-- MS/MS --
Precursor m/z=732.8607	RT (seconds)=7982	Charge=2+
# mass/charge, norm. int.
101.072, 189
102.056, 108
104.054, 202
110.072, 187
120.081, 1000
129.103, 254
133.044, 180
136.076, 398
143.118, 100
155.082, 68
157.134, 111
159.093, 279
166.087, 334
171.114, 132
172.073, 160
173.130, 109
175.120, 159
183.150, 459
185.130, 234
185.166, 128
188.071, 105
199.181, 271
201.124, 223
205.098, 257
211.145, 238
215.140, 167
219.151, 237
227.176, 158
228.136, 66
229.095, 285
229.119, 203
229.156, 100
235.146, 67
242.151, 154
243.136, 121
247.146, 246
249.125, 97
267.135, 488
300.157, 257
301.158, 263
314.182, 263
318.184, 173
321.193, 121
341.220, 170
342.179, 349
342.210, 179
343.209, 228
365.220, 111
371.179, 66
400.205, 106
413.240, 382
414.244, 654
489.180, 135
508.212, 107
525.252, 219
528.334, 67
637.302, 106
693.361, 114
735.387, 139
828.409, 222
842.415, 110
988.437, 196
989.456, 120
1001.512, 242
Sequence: VFGC[+57.0215]PPGIC[+57.0215]PITF [0.99]
Modifications: carbamidomethylation on C4 and carbamidomethylation on C9 | Precursor mass error: +8.7 ppm | Backbone bonds with an ion: 6 of 12 | Taxon: Nematostella vectensis | Termini: one end was not made by the enzyme
Annotated peaks: 120.08 F immonium | 133.04 C(cam) immonium | 166.09 y1 | 219.15 a2 | 247.15 b2 | 249.13 y2-H2O | 267.14 y2 | 365.22 int. PPGI | 525.25 int. PPGIC[+57.0215] | 637.30 y5 | 828.41 b8 | 988.44 b9 | 1001.51 y9

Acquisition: The sample analysed here came from Nematostella vectensis. Recorded for this sample: material: whole polyps (3 females pooled); strain: North Carolina population; treatment: control (20 °C, normal conditions). Digested with trypsin. Instrument: Q Exactive; fragmentation: HCD.